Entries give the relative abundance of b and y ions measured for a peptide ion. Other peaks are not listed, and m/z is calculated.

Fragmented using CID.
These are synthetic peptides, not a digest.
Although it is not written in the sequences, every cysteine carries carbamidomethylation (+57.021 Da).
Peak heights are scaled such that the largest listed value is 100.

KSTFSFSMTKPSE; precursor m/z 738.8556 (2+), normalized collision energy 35
```text
235.092;2.00 y2
332.145;26.00 y3
458.715;2.00 b8^2
460.240;5.00 y4
464.250;1.00 b4
509.239;2.00 b9^2
551.282;2.00 b5
561.288;7.00 y5
573.287;5.00 b10^2
621.813;5.00 b11^2
665.329;100.00 b12^2
674.808;3.00 y12^2
692.328;3.00 y6
698.351;4.00 b6
779.360;8.00 y7
785.383;3.00 b7
916.423;8.00 b8
926.429;5.00 y8
1013.461;8.00 y9
1017.471;12.00 b9
1145.566;50.00 b10
1160.529;3.00 y10
1261.577;4.00 y11
1348.609;10.00 y12
```

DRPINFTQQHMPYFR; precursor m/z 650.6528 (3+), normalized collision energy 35
```text
272.135;5.17 b2
372.195;1.72 b6^2
422.719;3.45 b7^2
425.705;13.79 y6^2
482.272;5.17 b4
485.251;3.45 y3
486.749;3.45 b8^2
489.734;1.72 y7^2
550.778;6.90 b9^2
553.764;3.45 y8^2
582.303;100.00 y4
596.315;17.23 b5
604.287;5.17 y9^2
619.307;56.90 b10^2
677.822;3.45 y10^2
684.828;36.20 b11^2
713.344;44.82 y5
733.354;1.72 b12^2
734.843;3.45 y11^2
743.383;8.62 b6
791.385;3.45 y12^2
814.886;3.45 b13^2
839.912;29.31 y13^2
844.431;8.62 b7
850.403;32.74 y6
888.420;10.34 b14^2
972.490;12.07 b8
978.461;10.34 y7
1100.548;18.96 b9
1106.520;3.45 y8
```

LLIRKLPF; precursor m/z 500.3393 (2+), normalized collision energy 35
```text
166.086;21.62 y1
227.175;5.40 b2
248.684;9.46 b4^2
252.663;2.70 y4^2
263.139;67.58 y2
312.731;1.35 b5^2
369.273;5.40 b6^2
376.223;6.76 y3
387.255;8.11 y6^2
417.800;100.00 b7^2
443.797;9.46 y7^2
624.456;16.21 b5
660.419;2.70 y5
737.540;89.21 b6
773.503;10.81 y6
834.592;50.00 b7
```

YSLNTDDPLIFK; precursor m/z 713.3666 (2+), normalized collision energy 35
```text
251.103;11.00 b2
294.181;47.00 y2
364.187;2.00 b3
407.265;12.00 y3
478.230;17.00 b4
520.349;2.00 y4
531.777;4.00 y9^2
579.277;60.01 b5
588.319;46.00 y10^2
617.402;100.00 y5
631.835;7.00 y11^2
694.304;16.00 b6
732.429;29.00 y6
809.331;32.01 b7
847.456;74.02 y7
948.504;87.01 y8
1019.468;9.00 b9
1062.547;91.02 y9
1132.552;38.99 b10
1175.631;31.01 y10
1262.663;14.00 y11
1279.620;9.00 b11
```

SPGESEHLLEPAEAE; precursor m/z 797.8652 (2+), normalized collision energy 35
```text
348.140;1.00 y3
516.230;56.98 y5
569.275;1.00 y10^2
588.780;1.00 b11^2
624.299;3.00 b12^2
645.273;14.00 y6
688.820;41.99 b13^2
705.823;1.00 y13^2
724.290;56.98 b7
754.349;2.00 y14^2
758.357;2.00 y7
837.374;4.00 b8
950.458;26.00 b9
1008.500;2.00 y9
1079.500;100.00 b10
1176.553;1.00 b11
1224.574;2.00 y11
1247.590;6.00 b12
1376.633;6.00 b13
```

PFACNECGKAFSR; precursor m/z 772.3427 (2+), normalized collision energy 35
```text
245.128;12.00 b2
262.151;9.00 y2
316.166;14.00 b3
333.190;2.00 y6^2
409.219;22.00 y3
413.205;2.00 y7^2
476.196;11.00 b4
477.727;5.00 y8^2
480.257;42.99 y4
534.748;3.00 y9^2
568.237;2.00 b10^2
590.239;4.00 b5
608.352;9.00 y5
614.763;21.00 y10^2
641.771;10.00 b11^2
650.282;100.00 y11^2
665.373;26.00 y6
685.287;3.00 b12^2
719.282;17.00 b6
723.816;54.98 y12^2
825.404;50.00 y7
879.312;5.00 b7
936.334;5.00 b8
954.446;27.00 y8
1064.429;25.00 b9
1068.489;38.99 y9
1135.466;12.00 b10
1228.520;35.01 y10
1282.534;20.00 b11
1299.557;36.01 y11
1369.566;8.00 b12
1446.625;3.00 y12
```

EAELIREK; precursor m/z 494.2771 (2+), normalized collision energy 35
```text
147.113;16.66 y1
276.155;16.66 y2
330.130;16.66 b3
394.237;25.00 y6^2
421.224;25.00 b7^2
429.756;100.00 y7^2
432.257;41.67 y3
443.214;16.66 b4
545.341;33.33 y4
556.298;8.33 b5
658.425;33.33 y5
712.399;16.66 b6
787.467;16.66 y6
841.441;25.00 b7
858.504;16.66 y7
```

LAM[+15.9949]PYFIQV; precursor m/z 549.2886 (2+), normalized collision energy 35
```text
246.145;14.82 y2
332.164;7.41 b3
359.229;55.57 y3
429.217;14.82 b4
506.297;37.04 y4
592.280;25.93 b5
669.361;14.82 y5
739.348;100.00 b6
766.413;22.22 y6
852.432;37.04 b7
980.491;18.52 b8
```

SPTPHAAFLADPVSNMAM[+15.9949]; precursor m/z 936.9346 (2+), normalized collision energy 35
```text
520.251;1.00 b5
569.206;14.00 y5
591.289;4.00 b6
662.326;7.00 b7
696.351;1.00 b14^2
753.373;2.00 b15^2
765.327;77.98 y7
794.368;14.00 y15^2
809.394;14.00 b8
818.893;20.00 b16^2
844.892;9.00 y16^2
880.354;28.00 y8
893.419;9.00 y17^2
922.478;11.00 b9
951.391;4.00 y9
993.515;34.01 b10
1064.475;9.00 y10
1108.542;100.00 b11
1205.595;2.00 b12
1211.543;9.00 y11
1282.581;2.00 y12
1304.663;32.01 b13
1353.618;2.00 y13
1587.729;2.00 y15
1636.779;4.00 b16
```